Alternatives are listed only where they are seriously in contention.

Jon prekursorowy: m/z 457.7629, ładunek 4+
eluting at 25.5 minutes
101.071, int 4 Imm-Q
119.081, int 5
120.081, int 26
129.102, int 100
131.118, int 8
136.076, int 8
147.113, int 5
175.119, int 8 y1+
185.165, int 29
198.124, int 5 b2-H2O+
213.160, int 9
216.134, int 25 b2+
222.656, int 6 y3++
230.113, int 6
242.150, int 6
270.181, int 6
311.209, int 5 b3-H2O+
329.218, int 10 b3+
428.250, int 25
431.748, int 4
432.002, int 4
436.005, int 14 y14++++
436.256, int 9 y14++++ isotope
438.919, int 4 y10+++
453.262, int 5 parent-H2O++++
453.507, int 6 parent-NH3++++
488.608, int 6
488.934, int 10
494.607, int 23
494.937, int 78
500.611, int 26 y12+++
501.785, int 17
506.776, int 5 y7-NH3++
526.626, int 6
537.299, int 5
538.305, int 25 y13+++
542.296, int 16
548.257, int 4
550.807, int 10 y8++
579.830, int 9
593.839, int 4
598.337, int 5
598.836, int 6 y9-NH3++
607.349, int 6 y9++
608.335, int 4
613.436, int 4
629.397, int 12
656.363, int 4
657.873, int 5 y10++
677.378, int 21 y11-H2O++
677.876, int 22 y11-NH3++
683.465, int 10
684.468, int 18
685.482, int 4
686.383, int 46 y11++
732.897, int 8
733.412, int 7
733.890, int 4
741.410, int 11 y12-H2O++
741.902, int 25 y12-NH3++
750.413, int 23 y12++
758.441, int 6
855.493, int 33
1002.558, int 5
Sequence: SKIQGTLAQWRDRLR (prob. 0.99)
Mods: none
Calculated mass: 1827.0227 Da
Precursor neutral mass: 1827.022 Da
Order not fixed by the main ion series: A8-D12, R13-L14
Likely interfering peptide: LVGVFPEGPSKLK (3+, m/z 457.61): y1+ 147.11, b2+ 213.16, b3+ 270.18, y6+ 629.40, y7+ 758.44, y8+ 855.49, y9+ 1002.56

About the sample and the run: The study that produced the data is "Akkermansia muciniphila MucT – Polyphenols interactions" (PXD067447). The sample was taken from Akkermansia muciniphila ATCC BAA-835. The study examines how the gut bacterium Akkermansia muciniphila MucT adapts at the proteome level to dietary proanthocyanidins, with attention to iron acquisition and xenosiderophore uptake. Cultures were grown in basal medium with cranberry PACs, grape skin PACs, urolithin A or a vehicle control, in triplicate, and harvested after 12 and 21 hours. Sample details: strain: MucT (ATCC BAA-835); material: cells; medium: basal medium; treatment: vehicle control; time: 12 h. Proteolysis was carried out with trypsin. Mass spectrometer: Orbitrap Exploris 480. Fragmentation method: HCD.